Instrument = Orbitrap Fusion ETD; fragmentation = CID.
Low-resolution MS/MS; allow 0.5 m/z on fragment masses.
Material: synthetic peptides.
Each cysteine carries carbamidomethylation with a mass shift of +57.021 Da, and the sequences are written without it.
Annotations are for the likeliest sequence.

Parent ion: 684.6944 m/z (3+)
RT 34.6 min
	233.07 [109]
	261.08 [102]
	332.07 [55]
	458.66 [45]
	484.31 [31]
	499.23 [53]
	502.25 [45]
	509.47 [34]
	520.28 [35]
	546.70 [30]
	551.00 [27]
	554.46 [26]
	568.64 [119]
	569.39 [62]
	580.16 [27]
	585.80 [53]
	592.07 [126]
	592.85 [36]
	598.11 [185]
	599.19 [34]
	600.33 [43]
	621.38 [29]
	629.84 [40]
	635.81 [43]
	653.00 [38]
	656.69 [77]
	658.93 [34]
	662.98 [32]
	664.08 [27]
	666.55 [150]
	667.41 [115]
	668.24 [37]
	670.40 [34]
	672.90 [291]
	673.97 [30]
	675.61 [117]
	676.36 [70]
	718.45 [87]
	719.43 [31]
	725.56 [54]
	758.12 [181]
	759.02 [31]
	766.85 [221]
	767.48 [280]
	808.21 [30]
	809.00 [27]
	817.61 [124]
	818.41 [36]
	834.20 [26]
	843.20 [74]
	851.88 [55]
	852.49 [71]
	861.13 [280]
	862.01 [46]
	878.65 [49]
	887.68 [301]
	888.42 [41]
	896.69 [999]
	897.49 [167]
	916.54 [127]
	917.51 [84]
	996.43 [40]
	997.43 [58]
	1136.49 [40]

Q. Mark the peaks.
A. y17++ at 896.69, y17-H2O++ at 887.68, y16++ at 861.13, y14++ at 766.85, y17+++ at 598.11, y14-H2O++ at 758.12, y8 at 916.54, y15++ at 817.61, a2 at 233.07, b2 at 261.08, y6 at 718.45, y8 iso1 at 917.51, b3 at 332.07, b5-H2O at 502.25, b11 at 1136.49, b5 at 520.28, y6 iso1 at 719.43

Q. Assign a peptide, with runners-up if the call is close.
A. FLASTPGHSHTPTPVSLFR
How sure: very high, 99%

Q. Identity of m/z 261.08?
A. The identity of the m/z 261.08 peak is b2: the first 2 residues (FL), charge 1+.

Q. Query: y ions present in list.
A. y6, y8, y14, y15, y16 and y17.

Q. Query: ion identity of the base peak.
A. That's y17++ at m/z 896.69, in other words the last 17 residues (ASTPGHSHTPTPVSLFR), charge 2+.

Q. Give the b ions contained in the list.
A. b2, b3, b5 and b11.